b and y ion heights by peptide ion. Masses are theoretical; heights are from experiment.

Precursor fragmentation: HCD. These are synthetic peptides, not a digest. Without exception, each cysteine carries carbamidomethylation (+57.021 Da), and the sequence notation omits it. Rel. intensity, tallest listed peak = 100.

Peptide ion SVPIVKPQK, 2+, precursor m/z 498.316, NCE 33
147.113: 7 = y1
187.108: 9 = b2
356.739: 1 = y6++
372.224: 27 = y3
405.266: 100 = y7++
500.319: 9 = y4
599.388: 34 = y5
712.472: 16 = y6
809.524: 28 = y7

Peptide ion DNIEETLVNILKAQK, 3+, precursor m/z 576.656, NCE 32
147.113: 10 = y1
230.077: 100 = b2
275.171: 4 = y2
343.161: 9 = b3
346.208: 15 = y3
407.761: 6 = y7++
457.295: 13 = y8++
474.303: 17 = y4
513.837: 9 = y9++
564.361: 24 = y10++
587.388: 25 = y5
628.882: 47 = y11++
693.404: 64 = y12++
700.472: 15 = y6
749.946: 28 = y13++
814.515: 53 = y7
913.583: 32 = y8
1026.667: 11 = y9
1127.715: 7 = y10
1256.757: 3 = y11

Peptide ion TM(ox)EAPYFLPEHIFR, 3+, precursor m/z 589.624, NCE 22
249.090: 43 = b2
286.669: 3 = y4++
378.133: 20 = b3
399.716: 67 = y6++
449.170: 27 = b4
456.259: 13 = y7++
529.793: 3 = y8++
572.330: 7 = y4
611.324: 3 = y9++
659.851: 100 = y10++
695.369: 30 = y11++
701.373: 3 = y5
709.286: 13 = b6
759.891: 67 = y12++
798.426: 67 = y6
833.408: 3 = y13++
856.355: 23 = b7
911.510: 7 = y7
969.439: 7 = b8
1058.578: 3 = y8

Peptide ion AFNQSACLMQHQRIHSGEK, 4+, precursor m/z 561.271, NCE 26
147.113: 2 = y1
219.113: 33 = b2
333.156: 6 = b3
420.209: 2 = y4
450.895: 1 = y11+++
461.214: 4 = b4
477.759: 4 = y8++
488.589: 2 = y12+++
541.933: 12 = y13+++
546.289: 10 = y9++
548.246: 4 = b5
557.268: 30 = y5
565.612: 20 = y14+++
594.623: 55 = y15+++
610.318: 9 = y10++
637.302: 23 = b16+++
675.323: 100 = y17+++
675.838: 15 = y11++
724.346: 7 = y18+++
732.380: 11 = y12++
812.396: 21 = y13++
847.914: 16 = y14++
891.430: 45 = y15++
955.460: 2 = y16++

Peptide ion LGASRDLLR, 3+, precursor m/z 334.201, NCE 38
171.113: 6 = b2
175.119: 100 = y1
288.203: 13 = y2
336.711: 2 = y5++
380.227: 4 = y6++
401.287: 41 = y3
415.746: 9 = y7++
444.257: 44 = y8++
516.314: 44 = y4
600.310: 25 = b6
713.394: 8 = b7

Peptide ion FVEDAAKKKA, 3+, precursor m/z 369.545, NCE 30
218.150: 32 = y2
247.144: 16 = b2
273.192: 11 = y5++
308.711: 44 = y6++
346.245: 29 = y3
366.224: 36 = y7++
430.745: 100 = y8++
474.340: 26 = y4
480.280: 77 = y9++
545.377: 27 = y5
616.414: 32 = y6
731.441: 51 = y7
860.484: 22 = y8

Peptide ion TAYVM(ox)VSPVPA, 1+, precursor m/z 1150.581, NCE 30
187.108: 100 = y2
286.176: 10 = y3
336.155: 62 = b3
383.229: 20 = y4
435.224: 45 = b4
582.259: 83 = b5
681.328: 31 = b6
768.360: 31 = b7
865.412: 17 = b8
964.481: 26 = b9

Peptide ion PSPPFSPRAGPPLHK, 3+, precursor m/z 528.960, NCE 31
147.113: 5 = y1
185.092: 19 = b2
284.172: 8 = y2
486.791: 1 = y9++
530.307: 3 = y10++
603.841: 8 = y11++
651.354: 3 = b13++
652.367: 68 = y12++
700.893: 100 = y13++
744.410: 39 = y14++
972.574: 1 = y9
1059.606: 1 = y10
1206.674: 1 = y11
1303.727: 3 = y12

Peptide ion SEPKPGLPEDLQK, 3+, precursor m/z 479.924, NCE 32
147.113: 10 = y1
217.082: 61 = b2
275.171: 7 = y2
355.198: 1 = b7++
365.193: 67 = y6++
388.255: 12 = y3
421.735: 1 = y7++
498.772: 37 = y9++
503.282: 18 = y4
562.819: 12 = y10++
596.304: 5 = b6
611.346: 17 = y11++
632.325: 20 = y5
709.388: 6 = b7
729.378: 82 = y6
842.462: 3 = y7
899.483: 7 = y8
996.536: 100 = y9

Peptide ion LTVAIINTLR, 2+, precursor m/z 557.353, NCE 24
175.119: 5 = y1
215.139: 46 = b2
288.203: 3 = y2
314.207: 12 = b3
365.235: 9 = y6++
385.245: 40 = b4
389.251: 7 = y3
400.753: 3 = y7++
450.287: 27 = y8++
498.329: 19 = b5
500.811: 6 = y9++
503.294: 30 = y4
611.413: 2 = b6
616.378: 92 = y5
729.462: 81 = y6
800.499: 100 = y7
899.567: 78 = y8
1000.615: 11 = y9

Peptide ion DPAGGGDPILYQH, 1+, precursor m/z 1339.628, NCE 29
156.077: 11 = y1
284.135: 10 = y2
341.146: 2 = b4
398.167: 2 = b5
447.199: 22 = y3
455.188: 28 = b6
560.283: 32 = y4
570.215: 32 = b7
667.268: 6 = b8
673.367: 2 = y5
770.420: 100 = y6
780.352: 30 = b9
885.446: 4 = y7
893.436: 40 = b10
942.468: 4 = y8
999.489: 6 = y9
1056.511: 50 = y10
1127.548: 10 = y11
1184.558: 18 = b12
1224.601: 70 = y12

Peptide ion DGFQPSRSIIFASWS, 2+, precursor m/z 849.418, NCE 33
292.129: 64 = y2
320.124: 25 = b3
379.161: 14 = y3
438.204: 5 = b8++
448.183: 10 = b4
450.198: 6 = y4
494.746: 15 = b9++
551.288: 19 = b10++
597.267: 6 = y5
624.822: 12 = b11++
660.341: 8 = b12++
788.369: 10 = b7
875.401: 11 = b8
988.485: 51 = b9
1101.569: 100 = b10
1248.637: 36 = b11
1250.653: 46 = y11
1319.674: 54 = b12
1378.711: 28 = y12
1406.706: 79 = b13